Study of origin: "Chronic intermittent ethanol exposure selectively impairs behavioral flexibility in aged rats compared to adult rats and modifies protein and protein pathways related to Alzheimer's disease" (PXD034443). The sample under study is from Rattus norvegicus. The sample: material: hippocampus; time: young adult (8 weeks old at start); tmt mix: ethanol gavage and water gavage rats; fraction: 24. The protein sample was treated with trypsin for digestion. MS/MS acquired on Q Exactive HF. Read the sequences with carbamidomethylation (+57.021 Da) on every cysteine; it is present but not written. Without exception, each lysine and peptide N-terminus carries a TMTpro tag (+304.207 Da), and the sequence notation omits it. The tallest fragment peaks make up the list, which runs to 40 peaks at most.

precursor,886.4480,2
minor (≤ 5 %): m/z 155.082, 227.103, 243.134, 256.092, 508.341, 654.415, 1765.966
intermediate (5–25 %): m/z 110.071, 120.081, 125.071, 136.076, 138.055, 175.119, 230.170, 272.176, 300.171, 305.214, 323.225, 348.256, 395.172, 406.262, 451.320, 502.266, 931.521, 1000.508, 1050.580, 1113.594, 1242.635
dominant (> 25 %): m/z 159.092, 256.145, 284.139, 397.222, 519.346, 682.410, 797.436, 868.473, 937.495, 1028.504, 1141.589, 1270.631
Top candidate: TLYDACIEPWLS - 0.99
Mods: only the fixed ones; Mass error: -0.5 ppm; Explained intensity: 79%; Bonds covered: 8 of 11; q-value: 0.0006
Annotated peaks:
502.266: y4
406.262: b1
519.346: b2
682.410: b3
797.436: b4
868.473: b5
1028.504: b6
1141.589: b7
1270.631: b8
654.415: a3
1000.508: a6
1113.594: a7
1242.635: a8
227.103: int EP
243.134: int IE
256.145: int PW-CO
272.176: int WL-CO
284.139: int PW
300.171: int WL
397.222: int PWL
136.076: imm. Y
159.092: imm. W
305.214: intact tag